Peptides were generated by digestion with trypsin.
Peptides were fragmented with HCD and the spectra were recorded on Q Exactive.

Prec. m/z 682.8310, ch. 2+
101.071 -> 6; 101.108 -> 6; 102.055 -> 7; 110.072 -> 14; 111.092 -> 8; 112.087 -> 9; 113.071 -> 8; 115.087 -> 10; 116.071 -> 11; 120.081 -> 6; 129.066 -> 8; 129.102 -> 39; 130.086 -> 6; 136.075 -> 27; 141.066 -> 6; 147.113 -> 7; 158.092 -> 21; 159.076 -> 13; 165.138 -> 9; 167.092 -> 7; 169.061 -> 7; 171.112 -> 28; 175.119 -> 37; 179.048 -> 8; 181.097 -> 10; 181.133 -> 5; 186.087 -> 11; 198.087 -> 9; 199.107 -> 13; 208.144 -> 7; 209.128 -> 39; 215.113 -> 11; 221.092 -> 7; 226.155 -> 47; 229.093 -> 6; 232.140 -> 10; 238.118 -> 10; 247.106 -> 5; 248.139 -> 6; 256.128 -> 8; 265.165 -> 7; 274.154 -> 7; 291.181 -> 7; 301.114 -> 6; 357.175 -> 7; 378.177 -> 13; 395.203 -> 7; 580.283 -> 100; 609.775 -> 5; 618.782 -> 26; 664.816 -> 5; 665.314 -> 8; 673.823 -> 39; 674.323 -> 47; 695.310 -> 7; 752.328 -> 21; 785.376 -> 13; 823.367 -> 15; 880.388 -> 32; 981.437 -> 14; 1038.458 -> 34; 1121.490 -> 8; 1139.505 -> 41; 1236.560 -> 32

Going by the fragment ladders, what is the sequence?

The precursor, m/z 682.8310 with charge state 2+, has neutral mass 1363.647 Da.

The y series is read from the C-terminus and starts from water plus a proton (19.018):
y1 175.119: +156.101 = R
y2 232.140: +57.021 = G
y3 395.203: +163.063 = Y
y5 580.283: +185.080 = a gap that could be A + N, or G + Q
y6 695.310: +115.027 = D
y7 752.328: +57.018 = G
y8 823.367: +71.039 = A
y9 880.388: +57.021 = G
y10 981.437: +101.049 = T
y11 1038.458: +57.021 = G
y12 1139.505: +101.047 = T
y13 1236.560: +97.055 = P
Step from the last y ion to MH+: 128.09 = K

Stepping through the b ions from the N-terminus, beginning from a proton (1.007):
b2 226.155: +225.148 = a gap that could be K + P
b? 785.376: +559.221 = a gap that this step does not resolve

What the steps support is KPTGTGAGD[gap 185.080]YGR; they leave the rest open.

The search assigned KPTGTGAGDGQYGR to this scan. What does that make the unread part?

185.080 Da is GQ, whose residues add up to 185.080.
The whole peptide comes to 1363.648 Da, against 1363.647 measured.

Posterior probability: 99%
Explained peaks:
y1	175.119
y2	232.140
y3	395.203
y5	580.283
y6	695.310
y7	752.328
y8	823.367
y9	880.388
y10	981.437
y11	1038.458
y12	1139.505
y13	1236.560
y13++	618.782
b2	226.155
b9	785.376
y1-NH3	158.092
y2-NH3	215.113
y3-NH3	378.177
y12-H2O	1121.490
y13-H2O++	609.775
b2-H2O	208.144
b2-NH3	209.128
a1	101.108
p-H2O++	673.823
p-NH3++	674.323
internal-GA	129.066
internal-TG-H2O	141.066
internal-TG	159.076
internal-PT-CO	171.112
internal-PT-H2O	181.097
internal-GQ	186.087
internal-PT	199.107
internal-YG	221.092
internal-PTG-H2O	238.118
internal-PTG	256.128
internal-DGQ	301.114
internal-PTGT	357.175
imm. Q	101.071
imm. R-NH3	112.087
imm. Y	136.075